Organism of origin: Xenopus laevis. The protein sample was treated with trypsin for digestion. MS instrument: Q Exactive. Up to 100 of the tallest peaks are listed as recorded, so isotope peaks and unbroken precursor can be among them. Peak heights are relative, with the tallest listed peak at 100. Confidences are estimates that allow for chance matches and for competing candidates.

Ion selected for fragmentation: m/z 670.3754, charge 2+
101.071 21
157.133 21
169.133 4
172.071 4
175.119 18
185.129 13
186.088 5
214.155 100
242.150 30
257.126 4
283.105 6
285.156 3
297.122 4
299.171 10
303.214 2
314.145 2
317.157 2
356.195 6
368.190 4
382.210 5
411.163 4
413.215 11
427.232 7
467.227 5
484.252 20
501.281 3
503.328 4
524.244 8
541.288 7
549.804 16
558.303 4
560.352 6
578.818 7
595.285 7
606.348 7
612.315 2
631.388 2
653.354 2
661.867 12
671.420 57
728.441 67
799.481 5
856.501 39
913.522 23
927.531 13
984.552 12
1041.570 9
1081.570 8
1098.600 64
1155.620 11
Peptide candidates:
1. AIGNAGQPASIK(cam)R | 25%
2. (cam)-AIGNAGQPASIKR | 25%
Localization is not certain.
Assignments (top candidate):
175.12  y1
560.35  y4
631.39  y5
728.44  y6
856.50  y7
913.52  y8
984.55  y9
1098.60  y10
549.80  y10²⁺
1155.62  y11
185.13  b2
242.15  b3
356.20  b4
427.23  b5
484.25  b6
612.32  b7
1081.57  y10-NH3
541.29  y10-NH3²⁺
467.23  b6-NH3
595.29  b7-NH3
157.13  a2
214.16  a3
661.87  prec-NH3²⁺
172.07  int(GN)
186.09  int(NA)
257.13  int(AGQ)
285.16  int(IGN)
101.07  Q immonium